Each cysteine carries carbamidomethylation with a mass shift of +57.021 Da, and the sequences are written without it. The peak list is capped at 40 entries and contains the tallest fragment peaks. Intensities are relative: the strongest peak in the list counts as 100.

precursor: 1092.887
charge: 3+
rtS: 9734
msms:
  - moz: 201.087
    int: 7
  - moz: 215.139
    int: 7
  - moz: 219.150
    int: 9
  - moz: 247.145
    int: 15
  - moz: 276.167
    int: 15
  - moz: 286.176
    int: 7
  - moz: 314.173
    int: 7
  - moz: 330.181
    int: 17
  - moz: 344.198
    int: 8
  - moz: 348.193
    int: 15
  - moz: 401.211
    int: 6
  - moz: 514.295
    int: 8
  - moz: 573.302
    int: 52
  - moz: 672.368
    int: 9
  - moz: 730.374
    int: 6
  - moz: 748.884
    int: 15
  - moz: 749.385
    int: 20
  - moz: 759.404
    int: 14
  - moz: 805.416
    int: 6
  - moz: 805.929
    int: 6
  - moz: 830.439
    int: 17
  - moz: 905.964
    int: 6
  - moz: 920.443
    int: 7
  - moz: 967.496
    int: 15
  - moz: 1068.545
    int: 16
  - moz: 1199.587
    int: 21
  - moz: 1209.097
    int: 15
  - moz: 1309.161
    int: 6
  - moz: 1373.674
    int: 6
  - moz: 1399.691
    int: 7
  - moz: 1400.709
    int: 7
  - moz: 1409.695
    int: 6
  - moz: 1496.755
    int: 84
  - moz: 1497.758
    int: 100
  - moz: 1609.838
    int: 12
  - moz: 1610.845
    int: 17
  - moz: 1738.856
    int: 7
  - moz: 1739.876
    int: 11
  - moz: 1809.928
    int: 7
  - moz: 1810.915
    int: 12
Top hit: VFTLAESLGGYESLAELPSIMTHASVPAETR
P(correct): 99%
Formula: C145H230N36O48S | Theoretical neutral mass: 3275.6384 Da | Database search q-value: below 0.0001 | Source protein: Putative cystathionine gamma-lyase 2 (cth-2, P55216) | Protein positions: 325-355 | Precursor neutral mass: 3275.639 Da
Fragment assignments:
1497.758	y14 isotope
1496.755	y14
573.302	y5
1199.587	y11
749.385	y14++ isotope
330.181	b3-H2O
1610.845	y15 isotope
830.439	y8
1068.545	y10
967.496	y9
276.167	y2
348.193	b3
247.145	b2
748.884	y14++
759.404	y7
1609.838	y15
219.150	a2
672.368	y6
314.173	int(LAE)
1809.928	y17
286.176	int(TLA)
215.139	int(TL)
201.087	int(AE)
1399.691	y13
805.416	y15++
730.374	b7-H2O

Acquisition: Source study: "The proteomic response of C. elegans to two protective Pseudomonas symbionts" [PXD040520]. Sample organism: Caenorhabditis elegans. About 1,500 worms per replicate were lysed with SDS/guanidinium buffer, sonicated with glass beads, reduced, alkylated and digested by SP3. Label-free DDA HCD nanoLC-MS/MS used a 2 h gradient on a 50 cm C18 column with an Orbitrap Fusion Lumos. Sample conditions: material: whole body; genotype: wild type; treatment: Pseudomonas lurida MYb11; time: 12 h post L4 (young adult); medium: peptone-free medium plates. Proteolysis: trypsin. MS2 spectra: HCD, acquired on Orbitrap Fusion Lumos.